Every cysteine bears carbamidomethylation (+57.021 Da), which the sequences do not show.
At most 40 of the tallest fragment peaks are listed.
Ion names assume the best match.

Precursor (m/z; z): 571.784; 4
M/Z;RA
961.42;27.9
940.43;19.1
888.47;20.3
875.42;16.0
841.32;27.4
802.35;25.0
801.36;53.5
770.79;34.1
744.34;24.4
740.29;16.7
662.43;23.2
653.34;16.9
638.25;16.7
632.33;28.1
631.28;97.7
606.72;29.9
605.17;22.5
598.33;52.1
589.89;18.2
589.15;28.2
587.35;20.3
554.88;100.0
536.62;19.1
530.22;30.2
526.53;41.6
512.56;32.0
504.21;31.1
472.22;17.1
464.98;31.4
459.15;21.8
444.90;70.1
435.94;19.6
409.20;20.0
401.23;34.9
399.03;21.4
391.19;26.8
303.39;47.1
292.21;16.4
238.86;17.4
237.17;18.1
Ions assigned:
401.23 y3 +ILR
530.22 y4 +E
631.28 y5 +T
744.34 y6 +L
801.36 y7 +G
961.42 y8 +C
605.17 b5
303.39 b5^2+
409.20 b7^2+ +PD
888.47 b8 +A
444.90 b8^2+
554.88 b10^2+ +YG
598.33 b11^2+ +S
662.43 b12^2+ +Q
770.79 b14^2+ +CG
472.22 b4-H2O
653.34 b12-H2O^2+
589.15 b11-H2O^2+ or y10^2+
632.33 y5 iso1
802.35 y7 iso1
Proposed peptide: HVRPDPDAYGSQCGLTEILR [99%]
Calculated monoisotopic mass: 2283.1066 Da
Explained intensity: 63%
Species: Bacillus subtilis
Precursor neutral mass: 2283.107 Da
Residues the ladder does not order: H1-D5, P6-D7, Y9-G10, I18-R20

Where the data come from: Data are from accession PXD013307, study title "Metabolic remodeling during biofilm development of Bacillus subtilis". The sample derives from Bacillus subtilis subsp. subtilis NCIB 3610 = ATCC 6051 = DSM 10. Recorded for this sample: strain: NCIB 3610; material: pellicle biofilm cells; time: 32 h. Proteolysis: trypsin. Ion dissociation was performed by HCD. Expect fragment mass errors of up to 0.5 m/z.